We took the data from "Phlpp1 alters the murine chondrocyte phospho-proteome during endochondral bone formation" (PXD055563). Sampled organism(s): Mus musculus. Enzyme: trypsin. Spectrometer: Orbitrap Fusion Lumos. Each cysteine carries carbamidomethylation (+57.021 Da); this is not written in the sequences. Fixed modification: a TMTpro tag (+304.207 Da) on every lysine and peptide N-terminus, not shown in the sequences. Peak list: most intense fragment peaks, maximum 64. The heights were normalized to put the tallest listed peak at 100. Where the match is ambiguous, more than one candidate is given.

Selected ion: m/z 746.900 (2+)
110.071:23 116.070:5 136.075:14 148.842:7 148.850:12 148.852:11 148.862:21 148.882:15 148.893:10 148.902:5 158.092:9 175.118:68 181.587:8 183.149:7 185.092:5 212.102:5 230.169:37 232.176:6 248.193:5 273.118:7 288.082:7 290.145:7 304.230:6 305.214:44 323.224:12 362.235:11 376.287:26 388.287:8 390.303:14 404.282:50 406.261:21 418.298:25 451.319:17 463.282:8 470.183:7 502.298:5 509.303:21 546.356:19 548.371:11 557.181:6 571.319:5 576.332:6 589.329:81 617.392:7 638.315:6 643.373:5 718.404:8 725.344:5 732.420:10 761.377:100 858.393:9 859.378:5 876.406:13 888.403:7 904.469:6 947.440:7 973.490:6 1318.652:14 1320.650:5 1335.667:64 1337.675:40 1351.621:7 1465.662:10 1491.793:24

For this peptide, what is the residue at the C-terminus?
Arginine, symbol R.

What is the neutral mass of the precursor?
1491.785 Da. Working: subtract the proton mass 1.00728 from the m/z, then multiply by 2.

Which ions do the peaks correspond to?
* 158.092 = y1-NH3+
* 175.118 = y1+
* 273.118 = y2-NH3+
* 288.082 = int N[+0.9840]GD
* 290.145 = y2+
* 305.214 = tag ion
* 390.303 = a1+
* 418.298 = b1+
* 502.298 = y4+
* 546.356 = b2+
* 571.319 = y5-H2O+
* 589.329 = y5+
* 617.392 = b3+
* 732.420 = b4+
* 761.377 = y7+
* 858.393 = y8-H2O+
* 859.378 = y8-NH3+
* 876.406 = y8+
* 904.469 = b6+
* 947.440 = y9+
* 973.490 = b7-H2O+

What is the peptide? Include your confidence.
LQAN[+0.9840]GDSLVDR
Certainty: 99%

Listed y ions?
y1, y2, y4, y5, y7, y8 and y9.